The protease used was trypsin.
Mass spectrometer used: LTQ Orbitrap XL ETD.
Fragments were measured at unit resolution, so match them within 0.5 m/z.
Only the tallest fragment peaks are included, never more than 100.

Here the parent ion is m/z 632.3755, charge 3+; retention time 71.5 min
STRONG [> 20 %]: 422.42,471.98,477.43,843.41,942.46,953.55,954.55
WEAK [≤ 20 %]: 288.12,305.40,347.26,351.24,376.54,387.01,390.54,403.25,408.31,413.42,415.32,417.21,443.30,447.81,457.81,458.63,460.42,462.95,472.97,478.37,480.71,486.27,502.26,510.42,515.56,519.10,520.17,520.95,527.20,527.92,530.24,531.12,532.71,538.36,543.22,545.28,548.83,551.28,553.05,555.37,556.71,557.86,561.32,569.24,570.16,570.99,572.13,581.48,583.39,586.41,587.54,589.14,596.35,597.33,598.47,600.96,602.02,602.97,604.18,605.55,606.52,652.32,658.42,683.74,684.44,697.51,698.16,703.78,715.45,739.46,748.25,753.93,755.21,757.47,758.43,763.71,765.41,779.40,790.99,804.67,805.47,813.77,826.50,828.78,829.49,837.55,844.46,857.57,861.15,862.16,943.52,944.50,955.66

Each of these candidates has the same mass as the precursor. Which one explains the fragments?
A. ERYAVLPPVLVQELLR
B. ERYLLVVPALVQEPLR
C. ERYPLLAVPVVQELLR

Answer: C
b and y ions that find a matching peak: 13 for A, 8 for B and 19 for C.

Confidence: 99%
Fragment matches:
- 288.12: y2
- 422.42: b7(2+)
- 462.95: b8-H2O(2+)
- 471.98: b8(2+)
- 477.43: y8(2+)
- 530.24: y4
- 658.42: y5
- 757.47: y6
- 758.43: y6 M+1
- 804.67: b14(2+)
- 843.41: b7
- 844.46: b7 M+1
- 861.15: b15(2+)
- 942.46: b8
- 943.52: b8 M+1
- 953.55: y8
- 954.55: y8 M+1